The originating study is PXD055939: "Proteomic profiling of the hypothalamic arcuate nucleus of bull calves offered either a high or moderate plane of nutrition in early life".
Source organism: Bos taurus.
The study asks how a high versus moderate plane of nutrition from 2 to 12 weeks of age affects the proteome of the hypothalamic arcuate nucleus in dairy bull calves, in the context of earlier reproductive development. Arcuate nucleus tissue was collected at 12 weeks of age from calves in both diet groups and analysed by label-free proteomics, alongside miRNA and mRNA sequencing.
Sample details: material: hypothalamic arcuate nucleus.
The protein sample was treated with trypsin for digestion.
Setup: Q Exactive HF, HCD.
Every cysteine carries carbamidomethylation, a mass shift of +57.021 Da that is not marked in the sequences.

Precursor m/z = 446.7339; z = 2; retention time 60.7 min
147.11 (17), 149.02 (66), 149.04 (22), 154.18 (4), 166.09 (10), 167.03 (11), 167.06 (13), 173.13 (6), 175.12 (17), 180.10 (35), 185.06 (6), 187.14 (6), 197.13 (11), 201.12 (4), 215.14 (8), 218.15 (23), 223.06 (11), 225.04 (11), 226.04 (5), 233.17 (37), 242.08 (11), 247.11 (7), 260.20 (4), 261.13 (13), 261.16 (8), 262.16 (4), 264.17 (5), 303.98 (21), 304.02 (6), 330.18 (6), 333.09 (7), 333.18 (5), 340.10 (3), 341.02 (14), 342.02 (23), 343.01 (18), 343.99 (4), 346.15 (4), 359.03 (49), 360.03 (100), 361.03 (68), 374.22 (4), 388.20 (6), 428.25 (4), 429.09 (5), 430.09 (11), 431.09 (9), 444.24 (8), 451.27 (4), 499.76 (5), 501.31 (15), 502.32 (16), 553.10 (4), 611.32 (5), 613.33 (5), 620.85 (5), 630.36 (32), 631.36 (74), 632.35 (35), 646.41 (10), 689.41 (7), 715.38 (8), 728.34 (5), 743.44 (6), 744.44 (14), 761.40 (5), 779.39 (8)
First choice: LM(+15.99)LWDAK [90%]
PTMs: oxidation on M2; Formula: C41H65N9O11S; Calculated monoisotopic mass: 891.4524 Da; Precursor error: +0.9 ppm; Explained intensity: 14%; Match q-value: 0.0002; Organism: Bos taurus; Residues whose order the peaks leave open: none
Peak annotations:
- y5, 632.35
- y2, 218.15
- y1, 147.11
- b2, 261.13
- b2-CH4SO, 197.13
- y6, 779.39
- y6-CH4SO, 715.38
- b5-CH4SO, 611.32
- y3, 333.18
- b6-H2O, 728.34
- b3, 374.22
- y2-NH3, 201.12